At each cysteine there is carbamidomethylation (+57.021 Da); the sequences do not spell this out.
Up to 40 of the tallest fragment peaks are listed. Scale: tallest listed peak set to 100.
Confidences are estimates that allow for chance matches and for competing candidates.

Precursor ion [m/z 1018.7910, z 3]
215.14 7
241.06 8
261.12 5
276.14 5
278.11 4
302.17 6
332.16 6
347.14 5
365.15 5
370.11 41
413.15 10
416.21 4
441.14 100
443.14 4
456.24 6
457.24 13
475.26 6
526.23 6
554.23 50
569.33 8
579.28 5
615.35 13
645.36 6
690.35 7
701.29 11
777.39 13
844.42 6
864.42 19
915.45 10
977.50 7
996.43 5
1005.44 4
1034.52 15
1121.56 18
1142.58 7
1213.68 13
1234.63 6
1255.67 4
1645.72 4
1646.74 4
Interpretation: QDFEENGSM[+15.9949]EN[-17.0265]VCLFLNLANDPTIER (doubtful, 15%); else QDFEEN[-17.0265]GSM[+15.9949]ENVCLFLNLANDPTIER (doubtful, 15%); else Q[-17.0265]DFEENGSM[+15.9949]ENVCLFLNLANDPTIER (doubtful, 10%)
Precursor neutral mass: 3053.351 Da
Assigned peaks under the best match: 615.35 [y5+], 844.42 [y7+], 915.45 [y8+], 1142.58 [y10+], 1255.67 [y11+]

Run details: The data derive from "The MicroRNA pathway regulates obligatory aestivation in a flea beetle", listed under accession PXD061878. The biological material was derived from Psylliodes chrysocephalus. Conditions of this sample: material: whole body, adult females (pool of 4). Digest: trypsin. Instrument used: Q Exactive. Fragmentation used: HCD.